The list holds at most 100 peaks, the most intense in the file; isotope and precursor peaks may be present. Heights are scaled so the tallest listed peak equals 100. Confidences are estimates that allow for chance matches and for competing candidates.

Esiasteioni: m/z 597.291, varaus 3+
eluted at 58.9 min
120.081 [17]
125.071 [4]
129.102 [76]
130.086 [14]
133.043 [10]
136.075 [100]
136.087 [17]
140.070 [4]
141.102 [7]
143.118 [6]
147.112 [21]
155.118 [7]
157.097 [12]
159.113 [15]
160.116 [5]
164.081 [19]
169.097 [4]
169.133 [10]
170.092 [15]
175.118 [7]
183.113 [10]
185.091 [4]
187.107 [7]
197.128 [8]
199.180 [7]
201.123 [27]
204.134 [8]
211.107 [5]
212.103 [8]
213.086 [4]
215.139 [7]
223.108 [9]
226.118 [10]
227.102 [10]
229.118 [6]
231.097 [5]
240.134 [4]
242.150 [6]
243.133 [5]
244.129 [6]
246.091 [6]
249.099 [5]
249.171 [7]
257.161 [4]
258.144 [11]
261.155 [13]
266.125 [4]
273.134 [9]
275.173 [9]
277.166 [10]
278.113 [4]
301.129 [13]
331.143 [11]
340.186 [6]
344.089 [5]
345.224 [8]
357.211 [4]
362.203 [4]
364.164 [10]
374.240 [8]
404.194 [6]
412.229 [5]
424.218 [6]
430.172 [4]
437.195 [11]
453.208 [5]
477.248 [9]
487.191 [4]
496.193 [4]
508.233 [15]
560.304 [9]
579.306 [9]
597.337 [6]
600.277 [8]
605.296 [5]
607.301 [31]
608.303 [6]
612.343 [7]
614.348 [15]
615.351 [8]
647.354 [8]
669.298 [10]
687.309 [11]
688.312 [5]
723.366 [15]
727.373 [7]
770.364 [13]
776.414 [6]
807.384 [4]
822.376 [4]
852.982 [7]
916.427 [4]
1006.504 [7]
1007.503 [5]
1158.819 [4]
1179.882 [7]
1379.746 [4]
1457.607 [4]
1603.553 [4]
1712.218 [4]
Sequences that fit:
1. HYEGLSYNVDSLHQK, very strong
Monoisotopic mass: 1788.8431 Da
Bond coverage: 10 of 14
Protein match: Disintegrin and metalloproteinase domain-containing protein 10 (ADAM10, O14672)
Position in protein: 31-45
Precursor neutral mass: 1788.851 Da
Peak annotations: y1 = 147.11 | y2 = 275.17 | y3 = 412.23 | y5 = 612.34 | y6 = 727.37 | b2 = 301.13 | b3 = 430.17 | b4 = 487.19 | b5 = 600.28 | b6 = 687.31 | b14^2+ = 822.38 | y1-H2O = 129.10 | y1-NH3 = 130.09 | y2-H2O = 257.16 | y2-NH3 = 258.14 | b6-H2O = 669.30 | a2 = 273.13 | int(DSLH) = 453.21 | imm Y = 136.08 | b6 isotope = 688.31

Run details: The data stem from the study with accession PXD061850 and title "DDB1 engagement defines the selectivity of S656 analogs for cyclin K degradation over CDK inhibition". Sample species: Homo sapiens. The sample: strain: OCI-AML5; material: cells. The protein sample was treated with trypsin for digestion. Spectra were acquired by HCD fragmentation; the instrument was Q Exactive HF.